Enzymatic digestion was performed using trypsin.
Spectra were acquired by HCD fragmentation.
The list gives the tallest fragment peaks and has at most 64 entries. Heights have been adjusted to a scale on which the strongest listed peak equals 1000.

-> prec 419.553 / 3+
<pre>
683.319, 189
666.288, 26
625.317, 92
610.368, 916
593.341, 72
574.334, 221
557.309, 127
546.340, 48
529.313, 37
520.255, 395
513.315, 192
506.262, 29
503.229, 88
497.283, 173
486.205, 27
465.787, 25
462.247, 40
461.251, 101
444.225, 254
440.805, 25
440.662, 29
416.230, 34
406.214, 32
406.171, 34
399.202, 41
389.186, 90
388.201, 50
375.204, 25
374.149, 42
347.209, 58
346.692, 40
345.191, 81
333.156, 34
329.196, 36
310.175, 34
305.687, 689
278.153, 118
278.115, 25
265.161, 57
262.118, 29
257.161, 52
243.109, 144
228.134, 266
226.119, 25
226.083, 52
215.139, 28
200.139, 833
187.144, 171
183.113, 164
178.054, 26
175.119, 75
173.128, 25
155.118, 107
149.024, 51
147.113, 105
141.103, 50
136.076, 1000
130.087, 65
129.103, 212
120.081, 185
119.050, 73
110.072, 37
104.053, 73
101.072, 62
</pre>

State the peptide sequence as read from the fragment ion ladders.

Taking the precursor at m/z 419.553 with its charge of 3+, we get a neutral mass of 1255.637 Da.

From the C-terminus, the y series, with water plus one proton (19.018) as its origin:
y1 147.113: +128.095 = K
y2 278.153: +131.040 = M
y3 406.214: +128.061 = Q
y4 520.255: +114.041 = N
y5 683.319: +163.064 = Y
Difference between MH+ and the last y ion: 573.33 = an unassigned stretch

The b series is read from the N-terminus and starts from a proton (1.007):
b2 200.139: +199.132 = a gap consistent with A + K
b3 347.209: +147.070 = F
b4 461.251: +114.042 = N
b5 574.334: +113.083 = L/I

Reading, N- to C-terminus: [199.132 Da]FNLYNQMK (unresolved stretches are given as masses). Each L may be isoleucine.

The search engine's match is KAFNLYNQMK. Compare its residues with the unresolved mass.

199.132 = KA (calculated 199.132)
Whole peptide: calculated 1255.638 Da, measured 1255.637.

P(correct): 99%
What each peak is:
y(1) 147.113
y(2) 278.153
y(3) 406.214
y(4) 520.255
y(5) 683.319
b(2) 200.139
b(3) 347.209
b(4) 461.251
b(5) 574.334
y(1)-H2O 129.103
y(1)-NH3 130.087
y(3)-H2O 388.201
y(3)-NH3 389.186
y(4)-NH3 503.229
y(5)-NH3 666.288
b(2)-NH3 183.113
b(3)-H2O 329.196
b(4)-NH3 444.225
b(5)-NH3 557.309
a(5) 546.340
internal-NL 228.134
internal-NQ 243.109
internal-FN 262.118
internal-YN 278.115
internal-AFN 333.156
internal-NQM 374.149
internal-FNL 375.204
internal-YNQ 406.171
imm(Q) 101.072
imm(M) 104.053
imm(F) 120.081
imm(Y) 136.076